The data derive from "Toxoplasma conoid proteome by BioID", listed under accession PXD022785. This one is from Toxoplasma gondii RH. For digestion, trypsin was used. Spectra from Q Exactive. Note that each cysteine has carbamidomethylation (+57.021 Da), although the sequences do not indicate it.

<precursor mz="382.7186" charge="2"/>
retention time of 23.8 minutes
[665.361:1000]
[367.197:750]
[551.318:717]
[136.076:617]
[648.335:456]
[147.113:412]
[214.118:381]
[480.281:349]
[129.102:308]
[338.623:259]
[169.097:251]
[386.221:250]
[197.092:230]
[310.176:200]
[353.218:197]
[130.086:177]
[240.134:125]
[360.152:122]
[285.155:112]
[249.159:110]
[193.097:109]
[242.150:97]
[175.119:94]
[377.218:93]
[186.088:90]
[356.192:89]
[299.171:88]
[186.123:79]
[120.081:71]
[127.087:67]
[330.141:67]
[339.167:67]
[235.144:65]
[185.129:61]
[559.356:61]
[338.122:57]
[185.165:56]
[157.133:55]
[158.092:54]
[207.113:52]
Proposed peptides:
- VNALGYK (99%)
PTMs: none
Chemical formula: C35H57N9O10
Calculated mass: 763.4228 Da
Bonds covered: 6 of 6
Order not shown by the fragments: none
Peak assignments: 665.361 = y(6), 367.197 = y(3), 551.318 = y(5), 136.076 = immonium Y, 648.335 = y(6)-NH3, 147.113 = y(1), 214.118 = b(2), 480.281 = y(4), 129.102 = y(1)-H2O, 197.092 = b(2)-NH3, 310.176 = y(2), 130.086 = y(1)-NH3, 285.155 = b(3), 242.150 = int ALG, 186.088 = int NA, 356.192 = int NALG, 299.171 = int NAL, 186.123 = a(2), 185.129 = int AL, 157.133 = int AL-CO, 158.092 = int NA-CO